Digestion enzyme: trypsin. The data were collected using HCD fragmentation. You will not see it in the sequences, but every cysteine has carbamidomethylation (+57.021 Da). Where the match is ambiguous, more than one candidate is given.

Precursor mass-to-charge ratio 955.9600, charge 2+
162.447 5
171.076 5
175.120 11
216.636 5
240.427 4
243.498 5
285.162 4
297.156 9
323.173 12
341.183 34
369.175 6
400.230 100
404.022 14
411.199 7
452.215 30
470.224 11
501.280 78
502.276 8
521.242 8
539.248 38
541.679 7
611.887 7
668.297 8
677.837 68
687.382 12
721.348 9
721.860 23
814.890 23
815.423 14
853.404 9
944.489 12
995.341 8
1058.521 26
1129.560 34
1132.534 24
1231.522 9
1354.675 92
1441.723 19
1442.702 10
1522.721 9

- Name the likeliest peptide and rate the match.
  (pyro)-QGSITSPQANEQSVTPQR
Certainty: 0.99

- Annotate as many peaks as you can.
  175.12 is y1+ | 297.16 is internal-PQA | 341.18 is a4+ | 369.18 is b4+ | 400.23 is y3+ | 411.20 is internal-PQAN | 452.22 is b5-H2O+ | 470.22 is b5+ | 501.28 is y4+ | 521.24 is y9-NH3++ | 539.25 is b6-H2O+ | 668.30 is internal-PQANEQ | 677.84 is y12++ | 687.38 is y6+ | 721.35 is y13++ | 815.42 is y7+ | 853.40 is b9+ | 944.49 is y8+ | 1058.52 is y9+ | 1129.56 is y10+ | 1354.68 is y12+ | 1441.72 is y13+

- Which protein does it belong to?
  Serine/arginine repetitive matrix protein 2 (SRRM2, Q9UQ35), residues 852 to 869.